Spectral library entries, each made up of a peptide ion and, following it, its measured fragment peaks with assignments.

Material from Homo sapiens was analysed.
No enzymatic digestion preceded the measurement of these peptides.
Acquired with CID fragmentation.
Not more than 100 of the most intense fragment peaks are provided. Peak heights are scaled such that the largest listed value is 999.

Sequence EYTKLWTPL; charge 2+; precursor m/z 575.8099
178.245 70
183.076 71
200.103 132
217.118 97
229.155 325 <y_2>
233.165 105
249.160 60
261.160 105
263.139 155
265.154 46
277.155 63
329.150 45
330.202 555 <y_3>
347.138 50
347.171 96
408.291 133
421.256 110
428.715 96
431.264 43
437.711 67
444.243 45
452.750 62
453.250 310
456.228 44
459.278 50
476.243 54
482.225 100
487.289 112
493.253 72
495.293 45
495.794 336
500.787 294
508.736 57
509.291 151
509.792 999
516.283 50 <y_4>
517.247 267
517.308 46
523.312 95
531.305 203
538.732 52
540.273 65
545.214 52
546.341 109
550.227 45
551.245 52
552.336 54
553.737 51
553.831 93
554.219 329
557.285 79
557.340 83
557.802 178
558.275 343
558.769 59
559.258 140
582.293 92
584.319 225
588.340 151
603.336 61
617.264 78
617.331 70 <b_5-H2O>
648.391 77
664.298 121
669.326 102
688.370 52
720.394 72
730.324 62
741.345 68
747.387 99
776.452 79
777.414 176
796.814 66
801.448 46
803.409 624 <b_6-H2O>
804.408 628 <b_6-H2O isotope>
821.317 95
821.421 181 <b_6>
856.426 65
858.508 59 <y_7>
874.419 93
884.415 74
885.407 138
886.448 116
887.464 250
890.501 224
904.459 422 <b_7-H2O>
905.492 524
913.440 46
922.468 185 <b_7>
932.563 88
934.472 194
951.474 893
967.345 57
983.369 49
984.377 277
985.483 52
1018.581 175
1032.476 46
1061.604 52
Estimated probability: 98%